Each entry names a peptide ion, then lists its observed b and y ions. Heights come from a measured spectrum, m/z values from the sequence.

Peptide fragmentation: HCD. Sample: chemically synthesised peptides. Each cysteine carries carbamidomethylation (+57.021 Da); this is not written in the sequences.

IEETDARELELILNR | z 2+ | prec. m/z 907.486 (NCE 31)
175.1190 32 y1
243.1339 4 b2
289.1619 3 y2
402.2459 14 y3
515.3300 3 y4
593.7830 3 b10(2+)
613.8644 100 y10(2+)
628.4141 16 y5
671.3779 4 y11(2+)
721.9017 14 y12(2+)
786.4230 27 y13(2+)
815.3893 5 b7
850.9443 3 y14(2+)
870.5407 3 y7
944.4319 4 b8
999.5833 7 y8
1186.5586 12 b10
1299.6427 9 b11
1412.7268 12 b12
1525.8108 3 b13
1639.8538 9 b14

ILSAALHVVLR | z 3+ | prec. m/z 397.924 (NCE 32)
175.1190 21 y1
227.1754 11 b2
288.2030 9 y2
312.2030 72 y5(2+)
368.7451 20 y6(2+)
387.2714 33 y3
404.2636 20 y7(2+)
439.7822 16 y8(2+)
483.2982 40 y9(2+)
486.3398 73 y4
539.8402 7 y10(2+)
623.3987 100 y5
736.4828 31 y6
807.5200 29 y7
878.5571 12 y8
965.5891 10 y9

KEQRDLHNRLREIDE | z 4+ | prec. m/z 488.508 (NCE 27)
432.2336 9 y10(3+)
565.2958 55 y13(3+)
608.3100 100 y14(3+)

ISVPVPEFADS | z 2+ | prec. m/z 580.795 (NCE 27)
106.0499 20 y1
201.1234 13 b2
221.0768 29 y2
300.1918 4 b3
397.2445 19 b4
439.1823 11 y4
496.3130 14 b5
665.2777 100 y6
722.4083 10 b7
861.3989 14 y8
869.4767 3 b8

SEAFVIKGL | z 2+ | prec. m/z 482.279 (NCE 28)
132.1019 10 y1
189.1234 6 y2
217.0819 100 b2
288.1190 42 b3
317.2183 44 y3
338.7232 3 y6(2+)
374.2418 2 y7(2+)
430.3024 36 y4
435.1874 7 b4
529.3708 36 y5
534.2559 5 b5
647.3399 1 b6
676.4392 38 y6
747.4763 55 y7
832.4564 3 b8

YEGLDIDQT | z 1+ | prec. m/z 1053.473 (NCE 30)
248.1241 8 y2
293.1132 70 b2
350.1347 100 b3
363.1510 9 y3
463.2187 16 b4
578.2457 82 b5
691.3297 14 b6
806.3567 17 b7

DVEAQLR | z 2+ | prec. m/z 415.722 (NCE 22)
175.1190 5 y1
215.1026 32 b2
288.2030 4 y2
308.6743 1 y5(2+)
344.1452 6 b3
358.2085 2 y6(2+)
416.2616 8 y3
487.2987 28 y4
616.3413 100 y5

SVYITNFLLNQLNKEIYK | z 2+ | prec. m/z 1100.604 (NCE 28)
147.1128 19 y1
187.1077 15 b2
310.1761 100 y2
350.1711 96 b3
423.2602 27 y3
463.2551 25 b4
552.3028 27 y4
564.3028 21 b5
678.3457 9 b6
680.3978 7 y5
794.4407 23 y6
818.9565 14 y13(2+)
825.4141 34 b7
869.4803 32 y14(2+)
889.4778 28 b15(2+)
907.5247 16 y7
926.0223 42 y15(2+)
938.4982 9 b8
1007.5540 72 y16(2+)
1035.5834 19 y8
1149.6262 54 y9
1262.7103 59 y10
1375.7944 36 y11
1522.8628 18 y12

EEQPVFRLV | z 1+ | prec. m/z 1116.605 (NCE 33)
387.1510 36 b3
387.2714 9 y3
484.2038 5 b4
534.3398 14 y4
583.2722 18 b5
730.4610 33 y6
858.5196 100 y7
886.4418 51 b7
987.5622 35 y8
999.5258 22 b8

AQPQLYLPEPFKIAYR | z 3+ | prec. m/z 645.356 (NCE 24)
200.1030 30 b2
447.7634 5 y7(2+)
560.8111 8 y9(2+)
617.3531 5 y10(2+)
698.8848 12 y11(2+)
755.4268 17 y12(2+)
819.4561 3 y13(2+)
867.9825 100 y14(2+)
1120.6150 8 y9

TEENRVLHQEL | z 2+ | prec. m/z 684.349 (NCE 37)
132.1019 18 y1
231.0975 19 b2
389.2031 3 y3
490.2514 32 b8(2+)
526.2620 14 y4
554.2807 29 b9(2+)
618.8020 13 b10(2+)
630.2842 34 b5
729.3526 31 b6
842.4366 100 b7
979.4955 75 b8
1008.5585 5 y8
1137.6011 8 y9

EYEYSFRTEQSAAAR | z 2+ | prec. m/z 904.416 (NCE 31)
175.1190 70 y1
246.1561 4 y2
293.1132 29 b2
317.1932 6 y3
388.2303 4 y4
422.1558 26 b3
475.2623 13 y5
495.2598 4 y9(2+)
603.3209 39 y6
612.3100 7 y11(2+)
693.8417 94 y12(2+)
732.3635 8 y7
833.4112 48 y8
839.8947 100 y14(2+)
1076.4684 6 b8
1205.5110 24 b9
1491.6387 6 b12
1562.6758 6 b13
1633.7129 8 b14

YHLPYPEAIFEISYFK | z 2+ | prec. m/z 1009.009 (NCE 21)
147.1128 1 y1
294.1812 2 y2
301.1295 45 b2
414.2136 100 b3
544.2766 2 y4
657.3607 1 y5
674.3297 9 b5
802.4058 2 y13(2+)
858.9478 20 y14(2+)
927.4772 4 y15(2+)
933.4716 3 y7
935.9562 2 b15(2+)
1046.5557 1 y8
1117.5928 1 y9
1343.6882 10 y11
1473.7413 2 b12
1506.7515 2 y12
1603.8043 72 y13
1716.8883 12 y14